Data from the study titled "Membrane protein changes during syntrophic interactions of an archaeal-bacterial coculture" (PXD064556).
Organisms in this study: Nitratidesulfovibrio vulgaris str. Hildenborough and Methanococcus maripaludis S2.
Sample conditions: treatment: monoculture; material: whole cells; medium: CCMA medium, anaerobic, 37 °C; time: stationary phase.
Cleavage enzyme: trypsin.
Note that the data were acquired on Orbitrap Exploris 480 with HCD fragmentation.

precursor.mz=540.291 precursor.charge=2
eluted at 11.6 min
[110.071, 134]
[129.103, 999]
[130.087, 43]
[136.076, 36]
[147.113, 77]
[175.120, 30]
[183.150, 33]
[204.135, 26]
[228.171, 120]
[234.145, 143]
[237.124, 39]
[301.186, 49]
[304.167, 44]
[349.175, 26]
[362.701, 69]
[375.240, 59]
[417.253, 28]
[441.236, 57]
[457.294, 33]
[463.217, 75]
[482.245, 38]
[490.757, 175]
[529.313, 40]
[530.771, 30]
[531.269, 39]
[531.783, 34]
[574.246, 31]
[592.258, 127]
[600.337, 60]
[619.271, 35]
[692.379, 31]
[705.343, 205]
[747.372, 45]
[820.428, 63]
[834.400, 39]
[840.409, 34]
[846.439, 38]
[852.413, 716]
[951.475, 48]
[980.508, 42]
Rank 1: VKFIENDSK [99%]
Formula: C48H78N12O16 | Theoretical neutral mass: 1078.5659 Da | Matched intensity: 76% | Bond coverage: 8 of 8 | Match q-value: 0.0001 | Source protein: RNA 2',3'-cyclic phosphodiesterase (LigT, Q6LZL3) | Residues: 122-130 | Neutral mass: 1078.567 Da | Order not shown by the fragments: none
Annotated peaks: y1-H2O = 129.103; y1-NH3 = 130.087; y1 = 147.113; b2 = 228.171; y2 = 234.145; y3 = 349.175; b3 = 375.240; y4 = 463.217; y8-NH3^2 = 482.245; y8^2 = 490.757; prec-NH3^2 = 531.783; y5-H2O = 574.246; y5 = 592.258; b5-NH3 = 600.337; y6 = 705.343; y7-H2O = 834.400; b7 = 846.439; y7 = 852.413; y8 = 980.508